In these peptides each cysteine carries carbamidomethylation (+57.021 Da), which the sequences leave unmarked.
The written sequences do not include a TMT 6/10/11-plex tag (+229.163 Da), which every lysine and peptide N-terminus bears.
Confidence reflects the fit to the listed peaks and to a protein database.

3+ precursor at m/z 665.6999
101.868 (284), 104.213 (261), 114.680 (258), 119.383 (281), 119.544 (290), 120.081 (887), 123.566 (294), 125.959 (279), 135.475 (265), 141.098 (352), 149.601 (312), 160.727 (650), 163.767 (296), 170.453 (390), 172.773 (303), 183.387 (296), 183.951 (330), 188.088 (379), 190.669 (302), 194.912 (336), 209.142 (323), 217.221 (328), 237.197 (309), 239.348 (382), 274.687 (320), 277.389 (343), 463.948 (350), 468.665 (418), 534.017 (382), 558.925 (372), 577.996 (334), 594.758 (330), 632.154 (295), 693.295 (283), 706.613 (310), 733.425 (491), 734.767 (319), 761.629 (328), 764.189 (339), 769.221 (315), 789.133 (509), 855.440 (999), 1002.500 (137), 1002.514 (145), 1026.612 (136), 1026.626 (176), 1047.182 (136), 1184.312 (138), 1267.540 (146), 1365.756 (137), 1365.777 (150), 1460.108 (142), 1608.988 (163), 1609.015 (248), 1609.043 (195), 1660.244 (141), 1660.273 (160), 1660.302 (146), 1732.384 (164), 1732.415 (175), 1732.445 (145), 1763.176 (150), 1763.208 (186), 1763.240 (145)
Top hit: QVPDADFFIEEVK
Conf.: 0.90
Other possibilities: none
PTMs: only the fixed ones
Theoretical neutral mass: 1994.0766 Da
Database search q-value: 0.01
Source protein: Integrin alpha 9 (MGAL_10B013679, A0A8B6HJY6)
Residues the ladder does not order: Q1-D6, F8-I9, E10-K13
Explained peaks: imm. F (120.08); y(4) (733.43); b(6) (855.44); b(7) (1002.51)

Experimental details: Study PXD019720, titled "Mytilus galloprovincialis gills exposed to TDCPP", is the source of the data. Sample species: Mytilus galloprovincialis. Experimental condition: run type: fraction series; material: gills; mixed conditions: control, solvent control (acetone) and TDCPP 10 µg/L at 7 and 28 days; extract: high pH reversed-phase peptide fraction; fraction: fraction 3. Protease used: trypsin. Measurements were performed with LTQ Orbitrap Elite as the instrument.